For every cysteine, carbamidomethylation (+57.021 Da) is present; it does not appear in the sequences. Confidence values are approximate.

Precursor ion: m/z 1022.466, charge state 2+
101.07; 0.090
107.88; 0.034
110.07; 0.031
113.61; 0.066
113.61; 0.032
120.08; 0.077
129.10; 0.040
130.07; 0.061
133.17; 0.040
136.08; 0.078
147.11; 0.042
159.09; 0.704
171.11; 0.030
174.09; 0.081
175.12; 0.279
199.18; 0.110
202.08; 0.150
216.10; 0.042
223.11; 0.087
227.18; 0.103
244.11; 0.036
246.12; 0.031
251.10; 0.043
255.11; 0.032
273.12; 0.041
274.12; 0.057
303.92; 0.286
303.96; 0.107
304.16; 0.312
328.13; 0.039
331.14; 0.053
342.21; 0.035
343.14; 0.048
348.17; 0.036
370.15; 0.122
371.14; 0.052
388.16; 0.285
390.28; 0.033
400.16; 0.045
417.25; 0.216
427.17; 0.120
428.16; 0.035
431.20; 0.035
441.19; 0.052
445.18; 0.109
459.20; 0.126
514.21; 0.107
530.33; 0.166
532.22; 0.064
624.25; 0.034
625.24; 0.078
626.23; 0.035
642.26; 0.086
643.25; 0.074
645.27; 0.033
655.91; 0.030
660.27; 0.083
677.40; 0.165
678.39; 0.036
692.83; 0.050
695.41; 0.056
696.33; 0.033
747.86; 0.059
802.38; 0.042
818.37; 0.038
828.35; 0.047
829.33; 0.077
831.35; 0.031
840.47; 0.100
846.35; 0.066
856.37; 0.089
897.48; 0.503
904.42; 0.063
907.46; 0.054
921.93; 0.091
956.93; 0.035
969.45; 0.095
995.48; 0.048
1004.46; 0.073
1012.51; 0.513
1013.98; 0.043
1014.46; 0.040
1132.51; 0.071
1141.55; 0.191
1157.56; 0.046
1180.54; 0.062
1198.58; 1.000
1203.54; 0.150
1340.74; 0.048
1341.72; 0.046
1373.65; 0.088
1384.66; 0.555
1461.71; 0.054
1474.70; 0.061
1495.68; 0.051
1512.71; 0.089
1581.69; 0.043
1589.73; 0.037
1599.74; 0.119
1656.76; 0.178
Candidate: NSWGSQWGEN(deam)GYFLIER
Confidence in the match: near certain, 99%
Mods: deamidation on N10 | Theoretical neutral mass: 2042.9123 Da | Explained intensity: 74% | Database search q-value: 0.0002 | Protein: Pro-cathepsin H (Ctsh, P49935) | Precursor neutral mass: 2042.917 Da | Residues the ladder does not order: N1-S2
Assignments: 175.12 [y1], 304.16 [y2], 417.25 [y3], 530.33 [y4], 677.40 [y5], 840.47 [y6], 897.48 [y7], 1012.51 [y8], 1141.55 [y9], 1198.58 [y10], 1384.66 [y11], 692.83 [y11++], 1512.71 [y12], 1599.74 [y13], 1656.76 [y14], 921.93 [y15++], 202.08 [b2], 388.16 [b3], 445.18 [b4], 532.22 [b5], 660.27 [b6], 846.35 [b7], 995.48 [y8-NH3], 1495.68 [y12-NH3], 747.86 [y12-H2O++], 956.93 [y16-NH3++], 370.15 [b3-H2O], 371.14 [b3-NH3], 427.17 [b4-H2O], 428.16 [b4-NH3], 514.21 [b5-H2O], 642.26 [b6-H2O], 643.25 [b6-NH3], 828.35 [b7-H2O], 829.33 [b7-NH3], 174.09 [a2], 199.18 [internal LI-CO], 216.10 [internal SQ], 227.18 [internal LI], 244.11 [internal WG], 246.12 [internal SW-CO], 255.11 [internal GSQ-H2O], 273.12 [internal GSQ], 274.12 [internal SW], 331.14 [internal SWG], 459.20 [internal WGSQ], 101.07 [immonium Q], 120.08 [immonium F], 136.08 [immonium Y], 159.09 [immonium W]

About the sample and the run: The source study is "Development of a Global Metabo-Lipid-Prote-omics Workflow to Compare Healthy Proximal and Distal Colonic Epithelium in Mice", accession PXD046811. Species sampled: Mus musculus. Sample conditions: genotype: wild type; health: healthy. Peptides were produced with trypsin as the protease. Acquisition: HCD on Q Exactive HF-X.